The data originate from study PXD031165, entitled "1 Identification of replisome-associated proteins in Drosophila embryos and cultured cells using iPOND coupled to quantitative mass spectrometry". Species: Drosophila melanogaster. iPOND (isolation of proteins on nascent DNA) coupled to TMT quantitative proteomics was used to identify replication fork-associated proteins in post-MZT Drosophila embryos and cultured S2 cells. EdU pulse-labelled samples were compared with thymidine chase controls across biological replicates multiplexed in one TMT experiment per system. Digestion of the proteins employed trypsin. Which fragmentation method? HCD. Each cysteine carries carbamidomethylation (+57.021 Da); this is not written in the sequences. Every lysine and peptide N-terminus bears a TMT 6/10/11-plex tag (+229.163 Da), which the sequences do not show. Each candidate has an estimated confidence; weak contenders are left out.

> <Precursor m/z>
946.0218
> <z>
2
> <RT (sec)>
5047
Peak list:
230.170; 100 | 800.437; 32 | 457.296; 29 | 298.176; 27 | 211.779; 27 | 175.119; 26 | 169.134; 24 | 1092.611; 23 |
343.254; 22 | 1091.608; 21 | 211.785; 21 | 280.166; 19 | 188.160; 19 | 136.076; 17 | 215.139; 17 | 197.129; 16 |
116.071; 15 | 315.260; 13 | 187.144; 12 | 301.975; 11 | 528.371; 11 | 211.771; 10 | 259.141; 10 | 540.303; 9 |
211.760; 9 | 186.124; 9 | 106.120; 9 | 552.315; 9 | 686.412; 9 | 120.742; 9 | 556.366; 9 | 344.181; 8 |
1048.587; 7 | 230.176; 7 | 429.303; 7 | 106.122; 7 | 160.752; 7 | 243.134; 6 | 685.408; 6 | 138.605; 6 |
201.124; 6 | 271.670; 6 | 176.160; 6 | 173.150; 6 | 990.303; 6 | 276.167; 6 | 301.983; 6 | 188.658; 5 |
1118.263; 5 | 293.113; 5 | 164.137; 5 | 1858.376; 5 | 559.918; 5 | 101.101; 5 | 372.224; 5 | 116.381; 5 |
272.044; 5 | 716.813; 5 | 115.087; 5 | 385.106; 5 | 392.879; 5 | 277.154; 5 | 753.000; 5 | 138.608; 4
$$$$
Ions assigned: 175.119 = y1 +R, 276.167 = y2 +T, 552.315 = y4 +YI, 1091.608 = y9, 343.254 = b1 +L, 457.296 = b2 +N, 556.366 = b3 +V, 685.408 = b4 +E, 800.437 = b5 +D, 259.141 = y2-NH3, 372.224 = y3-NH3, 315.260 = a1, 429.303 = a2, 528.371 = a3, 280.166 = PVT-H2O internal, 298.176 = PVT internal, 344.181 = TLE internal, 540.303 = PVTLE internal, 136.076 = Imm-Y, 230.170 = tag ion, 1092.611 = y9 iso1
Hits:
- LNVEDPVTLEYITR (0.99)
Modified residues: only the fixed ones
Formula: C82[13C]4H140N19[15N]O27
Precursor mass error: -0.6 ppm
Bond coverage: 8 of 13
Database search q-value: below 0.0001
Protein: Proteasome subunit alpha type-7-1 (Prosalpha4, P22769)
Location: 98-111
Order not shown by the fragments: P6-E10, Y11-I12